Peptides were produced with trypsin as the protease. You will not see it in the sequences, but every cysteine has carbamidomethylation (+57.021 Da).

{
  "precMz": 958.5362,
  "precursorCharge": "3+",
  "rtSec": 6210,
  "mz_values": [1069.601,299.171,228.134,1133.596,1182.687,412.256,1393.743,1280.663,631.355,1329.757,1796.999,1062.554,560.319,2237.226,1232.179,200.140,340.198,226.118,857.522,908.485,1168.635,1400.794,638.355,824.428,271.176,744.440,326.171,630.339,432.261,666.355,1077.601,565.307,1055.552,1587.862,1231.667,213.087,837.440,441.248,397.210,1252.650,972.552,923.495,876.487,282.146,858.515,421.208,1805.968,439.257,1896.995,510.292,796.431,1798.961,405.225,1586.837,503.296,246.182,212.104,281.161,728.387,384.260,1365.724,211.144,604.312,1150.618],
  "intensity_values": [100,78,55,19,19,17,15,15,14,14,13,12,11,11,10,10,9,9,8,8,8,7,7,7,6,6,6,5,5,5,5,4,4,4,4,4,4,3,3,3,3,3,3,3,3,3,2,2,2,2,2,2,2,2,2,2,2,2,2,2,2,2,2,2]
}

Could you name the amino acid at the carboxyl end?
That is lysine (K).

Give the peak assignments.
246.182  y(2) +VK
432.261  y(3) +W
503.296  y(4) +A
560.319  y(5) +G
631.355  y(6) +A
744.440  y(7) +L
857.522  y(8) +L
972.552  y(9) +D
1069.601  y(10) +P
1182.687  y(11) +L
1329.757  y(12) +F
1400.794  y(13) +A
1796.999  y(17)
2237.226  y(21)
1231.667  y(23)(2+) +PQ
228.134  b(2) +NL
299.171  b(3) +A
412.256  b(4) +I
1077.601  b(10)
281.161  b(3)-18
282.146  b(3)-17
200.140  a(2)
271.176  a(3)
384.260  a(4)
211.144  int. IP
212.104  int. PN
213.087  int. PD
226.118  int. PQ
326.171  int. LPD
340.198  int. PNK
397.210  int. PLGE
439.257  int. LPDL
441.248  int. PNKT
510.292  int. PDLLA
565.307  int. PQPNK
666.355  int. PQPNKT
1232.179  y(23)(2+) iso1

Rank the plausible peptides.
NLAIPQPNKTPLGEAFLPDLLAGAWVK
Confidence: confident

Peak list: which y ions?
y2, y3, y4, y5, y6, y7, y8, y9, y10, y11, y12, y13, y17, y21 and y23.

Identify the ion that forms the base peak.
The identity of the m/z 1069.601 peak is y(10): the last 10 residues (PDLLAGAWVK), charge 1+.